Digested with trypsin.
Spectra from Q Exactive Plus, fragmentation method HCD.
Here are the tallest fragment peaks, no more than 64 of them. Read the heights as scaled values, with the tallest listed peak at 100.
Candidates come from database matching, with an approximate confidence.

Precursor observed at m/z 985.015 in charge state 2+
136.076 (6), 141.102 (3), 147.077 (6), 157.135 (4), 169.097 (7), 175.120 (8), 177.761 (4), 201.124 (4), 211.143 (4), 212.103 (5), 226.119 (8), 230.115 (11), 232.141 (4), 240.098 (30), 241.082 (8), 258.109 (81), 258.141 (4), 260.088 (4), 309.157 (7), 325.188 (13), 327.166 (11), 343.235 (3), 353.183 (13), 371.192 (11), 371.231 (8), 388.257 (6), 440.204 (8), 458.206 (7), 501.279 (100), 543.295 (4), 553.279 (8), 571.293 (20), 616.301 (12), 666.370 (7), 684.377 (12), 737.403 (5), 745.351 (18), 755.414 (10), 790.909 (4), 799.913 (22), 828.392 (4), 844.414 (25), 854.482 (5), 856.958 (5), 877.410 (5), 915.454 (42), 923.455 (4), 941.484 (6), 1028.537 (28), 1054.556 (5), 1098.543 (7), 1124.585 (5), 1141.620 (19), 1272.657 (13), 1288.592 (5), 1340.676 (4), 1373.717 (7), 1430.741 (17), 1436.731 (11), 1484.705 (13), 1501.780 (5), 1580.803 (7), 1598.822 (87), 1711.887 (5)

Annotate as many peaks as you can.
501.28 y4; 1598.82 y15; 258.11 b2; 915.45 y8; 240.10 b2-H2O; 1028.54 y9; 844.41 y7; 799.91 y15^2; 571.29 int. PAGTML; 1141.62 y10; 745.35 y6; 1430.74 y13; 1272.66 y11; 353.18 b3-H2O; 616.30 y5; 230.12 a2; 327.17 int. PQT; 371.19 b3; 175.12 y1; 241.08 b2-NH3; 226.12 int. PQ; 169.10 int. PA; 1373.72 y12; 309.16 int. PQT-H2O; 1580.80 y15-H2O; 458.21 int. PAGTM; 941.48 b9; 1054.56 b10; 1124.59 y10-NH3; 1501.78 y14; 1711.89 y16; 923.46 b9-H2O; 828.39 b8; 790.91 y15-H2O^2; 211.14 int. IP; 141.10 int. PA-CO

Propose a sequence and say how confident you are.
EQIPAGTMLLAVEDPQTR (99%)

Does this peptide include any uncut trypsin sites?
It has none.

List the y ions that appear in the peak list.
y1, y4, y5, y6, y7, y8, y9, y10, y11, y12, y13, y14, y15 and y16.